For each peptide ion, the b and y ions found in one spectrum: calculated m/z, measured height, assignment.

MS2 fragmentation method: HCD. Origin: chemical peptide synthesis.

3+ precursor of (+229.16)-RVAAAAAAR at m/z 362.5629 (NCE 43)
175.119 100 y1
193.639 44 b1^2
246.156 17 y2
314.211 14 b4^2
317.193 26 y3
349.729 28 b5^2
385.248 25 b6^2
388.230 34 y4
459.267 22 y5
530.305 22 y6
601.342 15 y7
627.414 13 b4
698.451 15 b5

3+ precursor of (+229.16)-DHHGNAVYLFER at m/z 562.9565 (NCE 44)
175.119 51 y1
226.119 4 y3^2
304.162 5 y2
310.161 14 b3^2
338.672 16 b4^2
345.197 100 b1
395.693 32 b5^2
431.212 15 b6^2
451.230 6 y3
480.746 2 b7^2
482.256 68 b2
564.314 12 y4
619.315 3 b3
727.377 11 y5
790.379 1 b5
826.446 3 y6
897.483 2 y7
1011.526 2 y8
1068.547 4 y9

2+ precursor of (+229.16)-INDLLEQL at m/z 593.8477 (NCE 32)
132.102 8 y1
260.160 18 y2
343.254 5 b1
389.203 3 y3
457.297 3 b2
572.324 65 b3
685.408 100 b4
798.492 80 b5
927.535 52 b6
1055.593 6 b7

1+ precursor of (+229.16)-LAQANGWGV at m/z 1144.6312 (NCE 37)
343.254 83 b1
361.187 1 y3
414.291 83 b2
542.350 100 b3
613.387 34 b4
727.430 35 b5
784.451 25 b6
970.531 5 b7
1027.552 3 b8

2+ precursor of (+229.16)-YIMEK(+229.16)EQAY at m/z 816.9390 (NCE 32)
182.081 3 y1
393.234 68 b1
506.318 41 b2
562.333 17 b5^2
626.854 46 b6^2
637.358 25 b3
690.883 100 b7^2
726.402 63 b8^2
766.401 29 b4
867.477 35 y5
996.520 22 y6
1127.560 45 y7
1240.645 42 y8
1252.701 6 b6

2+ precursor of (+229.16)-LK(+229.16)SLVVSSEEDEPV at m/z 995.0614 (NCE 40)
118.086 6 y1
215.139 100 y2
343.254 8 b1
593.402 24 b7^2
636.918 9 b8^2
700.512 14 b2
701.440 10 b9^2
765.961 8 b10^2
787.544 17 b3
823.474 20 b11^2
887.996 2 b12^2
900.628 27 b4
999.697 25 b5
1098.765 10 b6
1185.797 4 b7
1272.829 1 b8
1645.941 4 b11

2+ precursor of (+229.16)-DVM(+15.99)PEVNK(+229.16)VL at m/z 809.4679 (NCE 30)
231.170 3 y2
345.197 69 b1
444.266 71 b2
587.839 5 y8^2
588.428 15 y3
591.301 72 b3
694.386 56 b8^2
702.471 25 y4
743.921 85 b9^2
801.540 22 y5
817.396 9 b5
916.465 7 b6
1027.635 100 y7
1030.508 6 b7
1174.670 15 y8
1273.739 9 y9

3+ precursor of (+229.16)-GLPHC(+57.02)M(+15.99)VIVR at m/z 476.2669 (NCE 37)
175.119 18 y1
274.187 5 y2
287.192 8 b1
317.697 17 b4^2
387.271 9 y3
397.207 2 y6^2
397.713 12 b5^2
400.276 100 b2
465.736 2 y7^2
471.230 8 b6^2
486.340 15 y4
497.328 18 b3
514.262 3 y8^2
520.765 4 b7^2
633.375 5 y5
634.387 14 b4
793.406 6 y6
794.418 3 b5
930.465 1 y7

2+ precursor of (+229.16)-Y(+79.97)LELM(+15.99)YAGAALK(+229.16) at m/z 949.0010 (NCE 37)
376.276 100 y1
473.200 71 b1
489.360 47 y2
560.397 44 y3
586.284 29 b2
631.434 15 y4
688.456 53 y5
715.327 77 b3
759.493 36 y6
828.411 52 b4
922.556 33 y7
975.446 12 b5
1069.591 3 y8
1138.509 4 b6
1209.546 3 b7
1266.568 3 b8
1311.718 2 y10
1337.605 2 b9
1424.802 2 y11

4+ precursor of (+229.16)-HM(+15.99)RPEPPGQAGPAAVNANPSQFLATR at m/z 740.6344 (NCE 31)
175.119 4 y1
276.167 4 y2
347.204 8 y3
425.887 3 b9^3
448.734 4 b5^2
449.566 8 b10^3
460.253 25 y8^2
468.573 24 b11^3
500.924 15 b12^3
517.275 4 y9^2
524.603 20 b13^3
548.282 11 b14^3
574.298 3 b8^2
581.305 3 b15^3
607.356 12 y5
619.319 2 b16^3
638.327 17 b9^2
642.998 37 b17^3
670.366 5 b3
673.845 18 b10^2
702.356 100 b11^2
713.364 3 b19^3
735.415 15 y6
750.883 2 b12^2
786.401 48 b13^2
821.920 89 b14^2
834.083 1 b22^3
871.454 34 b15^2
896.461 11 b5
919.500 96 y8
928.475 18 b16^2
963.994 15 b17^2
1021.015 23 b18^2
1032.535 1 y21^2
1033.542 33 y9
1104.580 15 y10
1218.623 22 y11
1317.691 4 y12
1388.728 1 y13

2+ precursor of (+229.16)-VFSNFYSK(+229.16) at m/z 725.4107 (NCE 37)
329.239 100 b1
376.276 41 y1
463.308 58 y2
476.307 42 b2
563.339 26 b3
626.371 44 y3
677.382 49 b4
773.440 27 y4
824.450 37 b5
887.482 18 y5
974.514 30 y6
987.514 19 b6
1074.546 9 b7
1121.583 47 y7